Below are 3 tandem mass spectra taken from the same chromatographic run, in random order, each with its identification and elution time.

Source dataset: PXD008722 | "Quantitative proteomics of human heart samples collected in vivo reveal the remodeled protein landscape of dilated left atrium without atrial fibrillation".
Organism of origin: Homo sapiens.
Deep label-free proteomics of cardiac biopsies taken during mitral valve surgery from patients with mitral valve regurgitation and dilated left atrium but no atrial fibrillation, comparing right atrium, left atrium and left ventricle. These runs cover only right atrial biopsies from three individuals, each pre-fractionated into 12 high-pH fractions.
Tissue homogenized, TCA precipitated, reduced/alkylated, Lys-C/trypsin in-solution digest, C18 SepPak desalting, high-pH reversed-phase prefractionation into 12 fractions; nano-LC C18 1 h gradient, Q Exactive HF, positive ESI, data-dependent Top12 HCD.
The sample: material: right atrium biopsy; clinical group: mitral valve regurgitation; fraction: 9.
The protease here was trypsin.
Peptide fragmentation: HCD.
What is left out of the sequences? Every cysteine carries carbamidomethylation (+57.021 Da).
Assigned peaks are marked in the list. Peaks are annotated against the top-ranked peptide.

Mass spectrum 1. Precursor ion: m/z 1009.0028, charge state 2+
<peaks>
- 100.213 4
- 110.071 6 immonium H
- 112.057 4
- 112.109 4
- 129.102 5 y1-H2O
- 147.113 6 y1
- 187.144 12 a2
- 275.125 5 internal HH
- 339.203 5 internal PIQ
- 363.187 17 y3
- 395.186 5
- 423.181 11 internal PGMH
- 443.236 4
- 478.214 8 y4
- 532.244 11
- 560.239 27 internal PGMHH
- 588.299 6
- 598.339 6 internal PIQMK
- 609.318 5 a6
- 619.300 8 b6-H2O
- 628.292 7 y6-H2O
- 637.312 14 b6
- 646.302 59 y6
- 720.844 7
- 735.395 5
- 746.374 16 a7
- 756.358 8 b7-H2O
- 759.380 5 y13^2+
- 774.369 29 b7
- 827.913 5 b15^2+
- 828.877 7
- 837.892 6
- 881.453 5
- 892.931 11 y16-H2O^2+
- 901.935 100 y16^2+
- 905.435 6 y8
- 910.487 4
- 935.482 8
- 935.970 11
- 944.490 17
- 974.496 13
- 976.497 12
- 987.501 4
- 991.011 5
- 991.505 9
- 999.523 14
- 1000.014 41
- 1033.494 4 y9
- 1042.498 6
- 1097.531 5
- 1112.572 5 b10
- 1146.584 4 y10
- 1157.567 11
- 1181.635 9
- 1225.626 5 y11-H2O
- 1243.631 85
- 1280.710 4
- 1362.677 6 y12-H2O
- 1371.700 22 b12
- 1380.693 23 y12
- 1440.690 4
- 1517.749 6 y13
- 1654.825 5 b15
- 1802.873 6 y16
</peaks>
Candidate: TLPGMHHPIQMKPADSEK
Assignment confidence: very strong
Could also be: none close
Elution time: 22.7 minutes

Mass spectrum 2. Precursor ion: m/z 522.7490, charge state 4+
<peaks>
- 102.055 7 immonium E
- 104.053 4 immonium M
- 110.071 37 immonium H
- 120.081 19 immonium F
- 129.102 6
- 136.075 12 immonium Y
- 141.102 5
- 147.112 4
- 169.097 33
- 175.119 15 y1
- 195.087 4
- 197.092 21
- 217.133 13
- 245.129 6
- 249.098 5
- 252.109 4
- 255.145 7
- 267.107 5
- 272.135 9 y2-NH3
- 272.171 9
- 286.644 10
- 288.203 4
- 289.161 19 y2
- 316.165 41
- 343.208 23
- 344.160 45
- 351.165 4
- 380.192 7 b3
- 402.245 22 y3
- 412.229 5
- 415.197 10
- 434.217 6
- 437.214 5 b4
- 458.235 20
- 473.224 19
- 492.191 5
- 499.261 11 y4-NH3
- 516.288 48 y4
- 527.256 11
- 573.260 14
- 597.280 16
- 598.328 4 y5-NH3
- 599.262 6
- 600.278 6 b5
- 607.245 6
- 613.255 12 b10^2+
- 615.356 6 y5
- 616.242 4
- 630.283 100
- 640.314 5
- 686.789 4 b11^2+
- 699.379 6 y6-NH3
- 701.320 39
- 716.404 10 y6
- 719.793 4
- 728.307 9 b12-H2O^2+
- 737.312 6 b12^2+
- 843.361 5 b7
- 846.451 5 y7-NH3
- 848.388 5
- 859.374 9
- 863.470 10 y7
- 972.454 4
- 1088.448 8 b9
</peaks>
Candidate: IEHGYENMNHFTVNLNR
Assignment confidence: very strong
Could also be: none close
Elution time: 34.9 minutes

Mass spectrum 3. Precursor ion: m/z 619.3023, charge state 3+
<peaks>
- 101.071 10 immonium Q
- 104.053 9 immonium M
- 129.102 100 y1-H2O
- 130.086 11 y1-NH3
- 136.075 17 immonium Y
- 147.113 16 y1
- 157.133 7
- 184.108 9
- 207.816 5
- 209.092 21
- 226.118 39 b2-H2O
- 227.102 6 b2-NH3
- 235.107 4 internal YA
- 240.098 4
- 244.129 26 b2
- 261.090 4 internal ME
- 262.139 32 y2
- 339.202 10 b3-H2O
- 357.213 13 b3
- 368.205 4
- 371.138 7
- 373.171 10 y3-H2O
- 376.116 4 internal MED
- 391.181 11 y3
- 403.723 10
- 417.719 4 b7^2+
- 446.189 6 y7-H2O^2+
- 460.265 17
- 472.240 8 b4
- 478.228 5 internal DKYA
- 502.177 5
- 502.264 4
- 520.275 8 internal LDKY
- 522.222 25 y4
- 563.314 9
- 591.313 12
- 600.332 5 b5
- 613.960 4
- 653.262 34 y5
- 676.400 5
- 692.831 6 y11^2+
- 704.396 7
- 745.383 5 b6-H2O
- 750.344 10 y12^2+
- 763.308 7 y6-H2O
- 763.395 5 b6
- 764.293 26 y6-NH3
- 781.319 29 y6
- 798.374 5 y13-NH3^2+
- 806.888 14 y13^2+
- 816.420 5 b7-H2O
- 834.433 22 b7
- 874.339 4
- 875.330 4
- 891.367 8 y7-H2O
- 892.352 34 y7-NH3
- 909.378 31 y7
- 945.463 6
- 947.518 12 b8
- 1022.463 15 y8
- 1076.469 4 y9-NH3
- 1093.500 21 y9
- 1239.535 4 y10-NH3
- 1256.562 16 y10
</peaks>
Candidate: DKLDKYAIQQMMEDK
Assignment confidence: very strong
Could also be: none close
Elution time: 38.0 minutes